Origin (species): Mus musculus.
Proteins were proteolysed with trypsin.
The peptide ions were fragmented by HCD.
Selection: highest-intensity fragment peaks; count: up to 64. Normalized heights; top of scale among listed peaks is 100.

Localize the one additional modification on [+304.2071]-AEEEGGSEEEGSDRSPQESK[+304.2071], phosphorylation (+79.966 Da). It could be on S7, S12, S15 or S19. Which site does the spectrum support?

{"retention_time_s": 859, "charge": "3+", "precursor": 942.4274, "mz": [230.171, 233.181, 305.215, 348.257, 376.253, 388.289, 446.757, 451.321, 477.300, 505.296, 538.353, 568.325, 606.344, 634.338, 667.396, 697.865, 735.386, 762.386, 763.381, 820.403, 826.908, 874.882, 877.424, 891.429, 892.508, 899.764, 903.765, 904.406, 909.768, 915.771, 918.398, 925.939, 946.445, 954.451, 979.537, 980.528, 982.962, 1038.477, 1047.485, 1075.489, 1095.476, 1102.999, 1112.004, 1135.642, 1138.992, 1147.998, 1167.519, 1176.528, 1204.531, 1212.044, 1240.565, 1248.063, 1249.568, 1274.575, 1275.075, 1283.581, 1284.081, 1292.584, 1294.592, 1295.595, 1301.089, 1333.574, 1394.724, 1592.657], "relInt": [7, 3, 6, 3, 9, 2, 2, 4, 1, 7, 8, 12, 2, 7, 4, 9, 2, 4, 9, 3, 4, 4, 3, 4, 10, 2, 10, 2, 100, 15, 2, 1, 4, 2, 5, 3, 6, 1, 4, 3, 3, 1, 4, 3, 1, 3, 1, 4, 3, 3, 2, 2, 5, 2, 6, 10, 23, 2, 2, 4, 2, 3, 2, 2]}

The site of modification is S7; the peptide is [+304.2071]-AEEEGGS[+79.9663]EEEGSDRSPQESK[+304.2071]. Take y10^2 at 697.865, y11^2 at 762.386 and y13^2 at 891.429: this evidence fits S7 and not S12. Localization to S7 is in line with y7^2 at 568.325, y10^2 at 697.865 and y6 at 979.537; localization to S15 is not. The site that agrees with y7^2 at 568.325, y10^2 at 697.865 and y5 at 892.508 is S7 and not S19.

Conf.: 0.99
Peak annotations: 451.321: y1; 538.353: y2; 667.396: y3; 892.508: y5; 446.757: y5^2; 979.537: y6; 1135.642: y7; 568.325: y7^2; 1394.724: y10; 697.865: y10^2; 762.386: y11^2; 826.908: y12^2; 891.429: y13^2; 376.253: b1; 505.296: b2; 634.338: b3; 763.381: b4; 820.403: b5; 877.424: b6; 925.939: y14-98^2; 954.451: y15-98^2; 982.962: y16-98^2; 1047.485: y17-98^2; 1112.004: y18-98^2; 1176.528: y19-98^2; 946.445: b7-98; 1075.489: b8-98; 1204.531: b9-98; 1333.574: b10-98; 1592.657: b13-98; 874.882: b14-98^2; 918.398: b15-98^2; 1095.476: b18-98^2; 1138.992: b19-98^2; 348.257: a1; 477.300: a2; 606.344: a3; 735.386: a4; 909.768: precursor-98^3; 305.215: cleaved tag